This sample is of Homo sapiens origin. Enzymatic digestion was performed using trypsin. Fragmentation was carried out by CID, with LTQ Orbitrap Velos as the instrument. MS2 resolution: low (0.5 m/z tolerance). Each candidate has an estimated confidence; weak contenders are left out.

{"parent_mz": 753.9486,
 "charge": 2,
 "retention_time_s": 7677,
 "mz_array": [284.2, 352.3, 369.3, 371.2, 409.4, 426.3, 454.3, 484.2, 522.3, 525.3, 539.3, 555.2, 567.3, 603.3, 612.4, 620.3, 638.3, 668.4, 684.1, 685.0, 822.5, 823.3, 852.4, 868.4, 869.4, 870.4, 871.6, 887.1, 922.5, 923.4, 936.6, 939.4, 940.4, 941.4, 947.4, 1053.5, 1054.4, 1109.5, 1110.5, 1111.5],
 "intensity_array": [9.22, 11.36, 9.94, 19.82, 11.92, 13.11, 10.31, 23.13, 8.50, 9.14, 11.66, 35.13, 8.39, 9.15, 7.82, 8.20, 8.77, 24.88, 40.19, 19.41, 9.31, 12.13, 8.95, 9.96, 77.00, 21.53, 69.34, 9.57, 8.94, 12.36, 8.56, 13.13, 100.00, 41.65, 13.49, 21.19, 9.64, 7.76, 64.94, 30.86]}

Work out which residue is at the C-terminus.
Arginine, R.

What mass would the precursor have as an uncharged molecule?
By the relation M = (m/z − 1.00728) × 2, M is 1505.883 Da.

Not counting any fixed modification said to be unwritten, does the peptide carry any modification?
Yes. What should be reported: a heavy SILAC label on R15.

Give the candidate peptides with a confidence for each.
LGLLGLANSLAIEGR(+10) [99%]

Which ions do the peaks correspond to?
{"371.2": "y3", "484.2": "y4", "555.2": "y5", "668.4": "y6", "869.4": "y8", "940.4": "y9", "1053.5": "y10", "1110.5": "y11", "612.4": "y12^2+", "284.2": "b3", "454.3": "b5", "567.3": "b6", "638.3": "b7", "922.5": "y9-18", "923.4": "y9-17", "620.3": "b7-18", "822.5": "b9-17", "539.3": "a6", "369.3": "y7-18^2+ or a4", "426.3": "a5 or y8-18^2+", "870.4": "y8 isotope", "941.4": "y9 isotope", "1054.4": "y10 isotope", "1111.5": "y11 isotope"}

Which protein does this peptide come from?
Peroxisomal multifunctional enzyme type 2 (HSD17B4, P51659), residues 169 to 183.